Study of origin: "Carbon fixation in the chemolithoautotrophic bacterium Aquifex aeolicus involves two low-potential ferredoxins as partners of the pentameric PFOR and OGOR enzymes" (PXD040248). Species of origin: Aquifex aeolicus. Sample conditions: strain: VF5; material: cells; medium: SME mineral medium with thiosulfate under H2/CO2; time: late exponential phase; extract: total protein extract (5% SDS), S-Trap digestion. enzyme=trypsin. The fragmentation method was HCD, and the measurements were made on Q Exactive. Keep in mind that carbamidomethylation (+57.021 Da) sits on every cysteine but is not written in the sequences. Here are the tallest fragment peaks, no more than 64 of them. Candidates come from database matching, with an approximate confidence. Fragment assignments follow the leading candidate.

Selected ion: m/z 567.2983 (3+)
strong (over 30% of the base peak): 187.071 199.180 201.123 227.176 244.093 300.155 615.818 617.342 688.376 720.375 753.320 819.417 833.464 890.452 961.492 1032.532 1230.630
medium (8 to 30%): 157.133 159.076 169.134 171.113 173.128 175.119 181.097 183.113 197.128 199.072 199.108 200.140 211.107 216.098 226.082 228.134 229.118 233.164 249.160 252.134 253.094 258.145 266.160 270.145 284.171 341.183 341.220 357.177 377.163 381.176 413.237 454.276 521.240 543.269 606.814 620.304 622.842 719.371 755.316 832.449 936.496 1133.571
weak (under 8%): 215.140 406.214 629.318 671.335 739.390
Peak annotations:
mz,ion
284.171,y2 +HK
454.276,y4 +GL
617.342,y5 +Y
688.376,y6 +A
819.417,y7 +M
890.452,y8 +A
961.492,y9 +A
1032.532,y10 +A
1133.571,y11 +T
1230.630,y12 +P
615.818,y12(2+)
227.176,b2 +IL
341.220,b3 +N
739.390,b7
266.160,y2-H2O
606.814,y12-H2O(2+)
671.335,y13-H2O(2+)
199.180,a2
171.113,GL internal
181.097,PT-H2O internal
199.108,PT internal
200.140,LN-CO internal
216.098,NE-CO internal
226.082,NE-H2O internal
228.134,LN internal
244.093,NE internal
252.134,PTA-H2O internal
270.145,PTA internal
341.183,PTAA internal
357.177,LNE internal
Top candidate: ILNEPTAAAMAYGLHK (0.99)
Error: -1.9 ppm
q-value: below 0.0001
Protein: Chaperone protein DnaK (dnaK, O67118)
Position in protein: 172-187
Protein's organism: Aquifex aeolicus
Likely also present: DALIVVDMQK/2 at m/z 566.31, with b2 187.071, b3 300.155, y3 406.214, b4 413.237, y4 521.240, y5 620.304, y6 719.371